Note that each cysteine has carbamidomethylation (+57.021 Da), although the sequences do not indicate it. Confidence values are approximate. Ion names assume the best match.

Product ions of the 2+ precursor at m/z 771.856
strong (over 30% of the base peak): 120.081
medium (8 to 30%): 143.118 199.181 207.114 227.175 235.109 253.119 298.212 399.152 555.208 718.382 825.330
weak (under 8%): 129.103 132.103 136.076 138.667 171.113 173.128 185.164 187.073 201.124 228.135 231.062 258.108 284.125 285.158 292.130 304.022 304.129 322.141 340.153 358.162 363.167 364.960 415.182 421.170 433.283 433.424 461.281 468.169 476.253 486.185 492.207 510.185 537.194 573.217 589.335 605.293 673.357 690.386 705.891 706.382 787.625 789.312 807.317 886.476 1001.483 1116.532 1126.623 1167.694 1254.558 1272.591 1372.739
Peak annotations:
120.08,imm F
136.08,imm Y
187.07,int. AD
199.18,a2
227.18,b2
231.06,int. DD
235.11,y2-H2O
253.12,y2
258.11,int. QE
284.13,int. PAD
292.13,int. YQ
298.21,b3
322.14,y3-H2O
340.15,y3
363.17,int. AYQ
399.15,int. PADD
433.28,a4
461.28,b4
476.25,int. IAYQ
486.19,int. PADDS
573.22,int. PADDSS
589.34,b5
690.39,a6
718.38,b6
807.32,y8-H2O
825.33,y8
886.48,b8
1001.48,b9
1116.53,b10
1272.59,b12-H2O
Candidate: LIAYQEPADDSSFS
Reliability: 0.99
Other contenders: -
Calculated mass: 1541.6886 Da | Matched intensity: 70% | Bonds covered: 10 of 13 | Protein: Stimulator of interferon genes protein (STING1, Q86WV6) | Residues: 311-324 | Termini: one end was not made by the enzyme | Residues the ladder does not order: P7-A8, F13-S14

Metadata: The sample was prepared from Homo sapiens. The proteins had been digested by trypsin. Tandem mass spectra were obtained on Q Exactive by means of HCD fragmentation.